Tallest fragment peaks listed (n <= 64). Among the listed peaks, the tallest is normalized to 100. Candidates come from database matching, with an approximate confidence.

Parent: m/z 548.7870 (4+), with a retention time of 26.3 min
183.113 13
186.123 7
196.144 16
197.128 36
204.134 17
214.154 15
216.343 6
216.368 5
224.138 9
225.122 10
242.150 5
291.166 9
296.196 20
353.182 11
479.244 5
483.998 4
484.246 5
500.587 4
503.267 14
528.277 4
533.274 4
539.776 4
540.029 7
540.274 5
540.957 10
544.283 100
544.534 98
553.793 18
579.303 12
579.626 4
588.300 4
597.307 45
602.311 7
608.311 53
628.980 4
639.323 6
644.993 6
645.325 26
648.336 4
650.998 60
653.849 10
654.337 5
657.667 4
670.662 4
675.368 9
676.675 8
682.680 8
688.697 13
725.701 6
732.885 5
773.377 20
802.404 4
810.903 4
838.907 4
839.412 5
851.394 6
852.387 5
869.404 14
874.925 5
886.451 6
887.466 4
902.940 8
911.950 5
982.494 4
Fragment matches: 204.134 -> y2 +GK; 291.166 -> y3 +S; 479.244 -> y5 +ST; 675.368 -> y7 +PV; 503.267 -> y10++ +SSR; 553.793 -> y11++ +T; 597.307 -> y12++ +S; 653.849 -> y13++ +I; 732.885 -> y15++ +GT; 540.957 -> y16+++ +R; 579.303 -> y17+++ +D; 608.311 -> y18+++ +S; 650.998 -> y19+++ +Q; 688.697 -> y20+++ +L; 242.150 -> b2 +QL; 682.680 -> b20+++; 186.123 -> y2-H2O; 588.300 -> y12-H2O++; 224.138 -> b2-H2O; 225.122 -> b2-NH3; 353.182 -> b3-NH3; 869.404 -> b8-NH3; 982.494 -> b9-NH3; 214.154 -> a2; 544.283 -> precursor-H2O++++; 544.534 -> precursor-NH3++++; 197.128 -> internal-PV
Candidate sequences:
#1 QLQSDRGTISTSSRPVSTSGK [99%]
Elemental formula: C88H154N30O35; Explained intensity: 70%; Backbone bonds with an ion: 15 of 20; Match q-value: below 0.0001; Protein match: E3 ubiquitin-protein ligase MYCBP2 (Mycbp2, Q7TPH6); Position in protein: 2783-2803; Organism: Mus musculus; Order taken from the database: G7-T8, S12-R14, P15-V16, S17-T18

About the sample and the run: The sample originates from Mus musculus. Sample details: strain: NRAS-mutated mouse melanoma cells; material: cultured melanoma cells; medium: HAM F-12 with 10% fetal bovine serum; extract: anti-ARAF immunoprecipitation, on-bead tryptic digest. Peptides were produced with trypsin as the protease. Peptides were fragmented with HCD and the spectra were recorded on Q Exactive HF-X.